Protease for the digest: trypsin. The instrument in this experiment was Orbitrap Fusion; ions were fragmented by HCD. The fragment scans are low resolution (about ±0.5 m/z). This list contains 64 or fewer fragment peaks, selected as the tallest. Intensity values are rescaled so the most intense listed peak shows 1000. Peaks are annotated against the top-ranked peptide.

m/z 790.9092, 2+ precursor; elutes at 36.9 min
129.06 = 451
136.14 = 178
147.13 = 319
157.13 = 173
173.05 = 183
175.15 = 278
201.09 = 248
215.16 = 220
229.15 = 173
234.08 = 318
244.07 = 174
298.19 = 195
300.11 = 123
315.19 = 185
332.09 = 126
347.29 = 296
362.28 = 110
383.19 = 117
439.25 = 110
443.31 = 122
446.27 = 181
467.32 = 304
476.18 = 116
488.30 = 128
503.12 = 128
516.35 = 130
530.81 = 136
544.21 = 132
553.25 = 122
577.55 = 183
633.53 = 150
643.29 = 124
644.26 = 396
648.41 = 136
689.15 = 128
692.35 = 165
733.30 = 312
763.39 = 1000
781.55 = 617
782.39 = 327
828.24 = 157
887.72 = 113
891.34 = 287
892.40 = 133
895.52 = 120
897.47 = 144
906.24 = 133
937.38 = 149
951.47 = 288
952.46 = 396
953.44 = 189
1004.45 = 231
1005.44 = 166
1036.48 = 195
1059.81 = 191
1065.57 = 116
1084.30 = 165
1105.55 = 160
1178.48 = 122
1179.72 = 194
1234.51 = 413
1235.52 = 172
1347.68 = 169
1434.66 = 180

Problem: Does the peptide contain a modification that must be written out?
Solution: No, none.

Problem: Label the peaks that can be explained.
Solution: {"y1 +K": 147.13, "y2 +S": 234.08, "y3 +L": 347.29, "y4 +E": 476.18, "b8": 891.34, "b8++": 446.27, "b10 +IT": 1105.55, "b10++": 553.25, "b11 +E": 1234.51, "b12 +L": 1347.68, "b13 +S": 1434.66, "b4-H2O": 488.30, "a1": 129.06, "y9 or b9": 1004.45, "precursor-H2O++": 781.55, "b8 isotope": 892.40, "b11 isotope": 1235.52}

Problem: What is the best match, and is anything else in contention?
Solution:
1) RMAFAEQGITELSK - 0.99

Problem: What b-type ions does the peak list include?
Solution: b8, b10, b11, b12 and b13.

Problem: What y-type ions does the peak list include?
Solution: y1, y2, y3 and y4.

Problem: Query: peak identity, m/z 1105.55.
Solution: The m/z 1105.55 peak is b10, meaning the first 10 residues (RMAFAEQGIT), charge 1+.